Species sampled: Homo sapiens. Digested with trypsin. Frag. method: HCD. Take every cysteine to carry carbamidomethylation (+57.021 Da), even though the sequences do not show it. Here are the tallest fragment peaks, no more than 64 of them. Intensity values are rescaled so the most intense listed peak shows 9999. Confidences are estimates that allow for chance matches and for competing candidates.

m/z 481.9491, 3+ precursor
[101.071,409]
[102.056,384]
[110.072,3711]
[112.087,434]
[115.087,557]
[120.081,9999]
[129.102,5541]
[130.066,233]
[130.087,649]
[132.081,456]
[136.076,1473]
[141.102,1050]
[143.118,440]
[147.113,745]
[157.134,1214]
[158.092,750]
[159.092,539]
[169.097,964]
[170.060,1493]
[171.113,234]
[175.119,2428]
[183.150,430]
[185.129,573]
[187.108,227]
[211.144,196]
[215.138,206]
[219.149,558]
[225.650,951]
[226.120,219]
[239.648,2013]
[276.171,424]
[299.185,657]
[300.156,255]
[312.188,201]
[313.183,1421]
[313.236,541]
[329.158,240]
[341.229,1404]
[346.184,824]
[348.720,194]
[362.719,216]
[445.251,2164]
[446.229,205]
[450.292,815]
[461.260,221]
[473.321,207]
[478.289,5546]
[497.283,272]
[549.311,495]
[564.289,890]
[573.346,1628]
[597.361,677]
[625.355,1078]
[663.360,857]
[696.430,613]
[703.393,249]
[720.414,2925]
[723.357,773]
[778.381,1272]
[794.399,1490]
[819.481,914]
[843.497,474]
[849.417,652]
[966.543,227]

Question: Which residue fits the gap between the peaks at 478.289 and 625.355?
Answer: That is a gap of 147.066, so it matches phenylalanine (F) (residue mass 147.068).

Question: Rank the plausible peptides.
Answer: RALHFVFKVGNR, 99%

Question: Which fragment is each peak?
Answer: imm. H at 110.072 | imm. R-NH3 at 112.087 | imm. F at 120.081 | internal AL-CO at 157.134 | y1-NH3 at 158.092 | y1 at 175.119 | internal AL at 185.129 | b4²⁺ at 239.648 | internal FK at 276.171 | b5²⁺ at 313.183 | a3 at 313.236 | y3-NH3 at 329.158 | b3 at 341.229 | y3 at 346.184 | b6²⁺ at 362.719 | y4 at 445.251 | a4 at 450.292 | b4-NH3 at 461.260 | b4 at 478.289 | y5 at 573.346 | a5 at 597.361 | b5 at 625.355 | y6-NH3 at 703.393 | y6 at 720.414 | y7 at 819.481 | y8 at 966.543

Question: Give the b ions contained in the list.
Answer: b3, b4, b5 and b6.

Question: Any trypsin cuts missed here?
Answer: The peptide has 2, after R1 and K8.